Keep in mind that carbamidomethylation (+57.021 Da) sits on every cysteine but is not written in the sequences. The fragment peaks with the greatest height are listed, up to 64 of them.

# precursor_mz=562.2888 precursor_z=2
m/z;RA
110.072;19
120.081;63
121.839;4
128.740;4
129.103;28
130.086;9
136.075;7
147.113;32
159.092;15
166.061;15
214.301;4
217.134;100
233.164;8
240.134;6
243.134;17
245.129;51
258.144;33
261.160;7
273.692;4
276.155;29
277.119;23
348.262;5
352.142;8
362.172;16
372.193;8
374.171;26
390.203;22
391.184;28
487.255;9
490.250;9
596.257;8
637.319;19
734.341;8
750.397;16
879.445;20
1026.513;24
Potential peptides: {"PFELFVDEK": 0.99}
PTMs: none
Formula: C54H78N10O16
Calculated monoisotopic mass: 1122.5597 Da
Share of listed intensity explained: 85%
Cleavages seen: 8 of 8
Precursor neutral mass: 1122.563 Da
Order taken from the database: none
Identified fragments:
mz,ion
120.08,immonium F
129.10,y1-H2O
130.09,y1-NH3
147.11,y1
217.13,a2
233.16,int. LF-CO
243.13,int. EL
245.13,b2
258.14,y2-H2O
261.16,int. LF
276.16,y2
277.12,int. FE
362.17,int. FVD
372.19,int. FEL-H2O
374.17,b3
390.20,int. FEL
391.18,y3
487.26,b4
490.25,y4
637.32,y5
750.40,y6
879.45,y7
1026.51,y8

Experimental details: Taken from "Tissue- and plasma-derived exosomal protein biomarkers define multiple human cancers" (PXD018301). Organisms in this study: Homo sapiens and Mus musculus. Experimental condition: strain: AsPC-1 (pancreatic cancer cell line); material: exosomes from cell culture supernatant; extract: sequential ultracentrifugation, tryptic digest. Proteins were digested with trypsin. The experiment used HCD for fragmentation.